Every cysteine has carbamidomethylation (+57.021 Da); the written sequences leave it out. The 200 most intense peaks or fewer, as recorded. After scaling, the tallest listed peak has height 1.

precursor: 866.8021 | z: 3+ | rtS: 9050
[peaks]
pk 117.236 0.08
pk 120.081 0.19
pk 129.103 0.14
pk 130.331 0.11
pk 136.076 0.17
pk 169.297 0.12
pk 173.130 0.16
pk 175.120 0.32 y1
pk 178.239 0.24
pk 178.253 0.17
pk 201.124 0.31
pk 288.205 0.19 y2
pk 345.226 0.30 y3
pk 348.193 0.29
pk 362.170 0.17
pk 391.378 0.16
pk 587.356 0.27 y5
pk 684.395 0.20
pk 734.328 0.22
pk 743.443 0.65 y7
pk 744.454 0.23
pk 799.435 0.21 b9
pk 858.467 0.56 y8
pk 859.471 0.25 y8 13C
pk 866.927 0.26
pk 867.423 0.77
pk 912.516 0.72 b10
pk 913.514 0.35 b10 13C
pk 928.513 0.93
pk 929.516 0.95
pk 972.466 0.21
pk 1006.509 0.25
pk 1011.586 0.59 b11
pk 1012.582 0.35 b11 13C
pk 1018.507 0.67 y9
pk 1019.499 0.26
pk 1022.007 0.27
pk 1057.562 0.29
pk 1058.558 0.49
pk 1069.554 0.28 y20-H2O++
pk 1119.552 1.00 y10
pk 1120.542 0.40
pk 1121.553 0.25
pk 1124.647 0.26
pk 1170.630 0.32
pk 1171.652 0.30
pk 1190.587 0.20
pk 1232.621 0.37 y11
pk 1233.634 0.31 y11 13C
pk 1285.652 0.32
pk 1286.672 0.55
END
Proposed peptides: {"KASGVIDAGLVLNQLTCN[+0.9840]GVLEGIR": "secure"}
Formula: C111H192N32O37S
Theoretical neutral mass: 2597.3847 Da
Bond coverage: 12 of 24
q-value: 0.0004
Taxon: Caenorhabditis elegans
Measured neutral mass: 2597.384 Da

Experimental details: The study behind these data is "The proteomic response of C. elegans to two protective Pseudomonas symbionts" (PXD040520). Species: Caenorhabditis elegans. Experimental condition: material: whole body; genotype: wild type; treatment: Pseudomonas lurida MYb11; time: 12 h post L4 (young adult); medium: peptone-free medium plates. The protein sample was treated with trypsin for digestion. The mass spectrometer used was Orbitrap Fusion Lumos, with HCD as the fragmentation method.